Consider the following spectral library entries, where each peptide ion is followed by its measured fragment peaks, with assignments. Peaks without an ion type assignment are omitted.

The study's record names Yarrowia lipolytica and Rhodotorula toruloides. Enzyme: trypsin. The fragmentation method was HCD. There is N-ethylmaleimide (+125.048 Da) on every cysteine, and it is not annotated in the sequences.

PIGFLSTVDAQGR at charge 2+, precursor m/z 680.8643
120.080	0.368 <immonium F>
183.149	0.558 <a2>
211.144	0.209 <b2>
215.102	0.108 <int VD>
268.166	0.150 <b3>
387.240	0.181 <a4>
415.234	0.146 <b4>
431.238	0.172 <y4>
746.382	0.258 <y7>
833.415	0.688 <y8>
946.499	0.344 <y9>
1093.566	0.127 <y10>
1150.590	1.000 <y11>
1263.674	0.142 <y12>
Est. probability: 0.99

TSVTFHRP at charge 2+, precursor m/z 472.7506
110.071	0.042 <immonium H>
116.070	0.084 <y1>
159.113	0.103 <int SV-CO>
161.092	0.244 <a2>
171.076	0.083 <b2-H2O>
187.108	0.039 <int SV>
189.087	0.285 <b2>
201.123	0.054 <int VT>
270.145	0.205 <b3-H2O>
272.172	0.119 <y2>
278.653	0.056 <y4²⁺>
288.155	0.039 <b3>
329.177	0.169 <y5²⁺>
371.194	0.042 <b4-H2O>
378.712	0.214 <y6²⁺>
389.204	0.040 <b4>
409.231	0.268 <y3>
413.222	0.046 <y7-H2O²⁺>
415.220	0.076 <b7²⁺>
422.228	0.153 <y7²⁺>
463.744	0.073 <parent-H2O²⁺>
542.283	0.076 <int TFHR>
556.299	0.395 <y4>
657.347	1.000 <y5>
756.415	0.430 <y6>
843.446	0.117 <y7>
Est. probability: 0.99